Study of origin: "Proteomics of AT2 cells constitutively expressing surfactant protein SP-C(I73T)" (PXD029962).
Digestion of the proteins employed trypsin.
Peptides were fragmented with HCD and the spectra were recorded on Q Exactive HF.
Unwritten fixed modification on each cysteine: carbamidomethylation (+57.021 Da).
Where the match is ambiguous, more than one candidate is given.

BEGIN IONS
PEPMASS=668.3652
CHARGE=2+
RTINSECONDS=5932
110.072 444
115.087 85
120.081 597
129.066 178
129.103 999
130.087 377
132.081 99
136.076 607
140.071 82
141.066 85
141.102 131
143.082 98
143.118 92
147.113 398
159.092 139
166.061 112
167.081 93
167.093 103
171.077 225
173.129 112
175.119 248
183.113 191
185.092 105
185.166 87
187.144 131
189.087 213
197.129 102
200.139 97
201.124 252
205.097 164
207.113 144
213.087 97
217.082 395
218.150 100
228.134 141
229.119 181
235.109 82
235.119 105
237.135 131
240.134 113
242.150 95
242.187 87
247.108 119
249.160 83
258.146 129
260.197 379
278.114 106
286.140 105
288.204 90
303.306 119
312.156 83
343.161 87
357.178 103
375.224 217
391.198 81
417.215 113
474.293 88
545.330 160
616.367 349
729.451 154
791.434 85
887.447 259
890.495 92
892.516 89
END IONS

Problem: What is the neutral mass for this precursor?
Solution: 1334.716 Da, i.e. (m/z − 1.00728) × 2.

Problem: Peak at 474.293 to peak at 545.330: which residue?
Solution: The interval measures 71.037 and matches alanine (A), residue mass 71.037.

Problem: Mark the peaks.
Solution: y1 = 147.11 | y2 = 260.20 | y3 = 375.22 | y4 = 474.29 | y5 = 545.33 | y6 = 616.37 | y7 = 729.45 | y8 = 892.52 | b2 = 217.08 | y1-H2O = 129.10 | y1-NH3 = 130.09 | y2-H2O = 242.19 | b3-H2O = 312.16 | a2 = 189.09 | int(AAV) = 242.15 | int(AVD) = 286.14 | int(DLN) = 343.16 | int(AAVD) = 357.18 | int(LNY) = 391.20 | immonium Y = 136.08

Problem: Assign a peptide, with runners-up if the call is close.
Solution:
  TDLNYIAAVDLK | firm

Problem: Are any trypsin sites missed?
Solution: Zero missed sites.

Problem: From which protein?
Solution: Dynein axonemal heavy chain 5 (Dnah5, Q8VHE6), residues 4590 to 4601.